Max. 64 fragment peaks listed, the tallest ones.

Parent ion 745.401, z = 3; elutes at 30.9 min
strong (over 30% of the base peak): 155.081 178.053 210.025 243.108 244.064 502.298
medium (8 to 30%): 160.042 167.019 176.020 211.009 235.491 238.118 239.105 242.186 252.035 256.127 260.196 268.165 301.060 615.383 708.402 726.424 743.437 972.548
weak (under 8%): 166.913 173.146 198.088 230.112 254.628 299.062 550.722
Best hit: GPLKPSAGPGGGGTQTQQINQLK [highly likely]
Modified residues: none; Chemical formula: C95H160N30O32; Backbone bonds with an ion: 8 of 22; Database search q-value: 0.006
Labelled peaks: [(155.081, "b2"), (502.298, "y4"), (268.165, "b3"), (708.402, "b8"), (260.196, "y2"), (615.383, "y5"), (743.437, "y6"), (972.548, "y8"), (242.186, "y2-H2O"), (238.118, "int PSA-H2O"), (256.127, "int PSA")]

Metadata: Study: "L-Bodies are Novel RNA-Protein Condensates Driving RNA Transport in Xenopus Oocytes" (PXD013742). Organism: Xenopus laevis. The study isolates L-bodies, RNA-protein condensates involved in RNA localization in Xenopus oocytes, and characterizes their proteome. Cross-linked stage II oocyte lysate was separated by size-exclusion chromatography, and void-volume fraction pools were immunoprecipitated with antibodies against an hnRNP protein or Staufen, or with control IgG, for LC-MS/MS. Conditions of this sample: material: oocyte lysate, cross-linked, size-exclusion void-volume fractions; time: stage II oocyte. The enzyme used for digestion was trypsin. Instrument used: Q Exactive.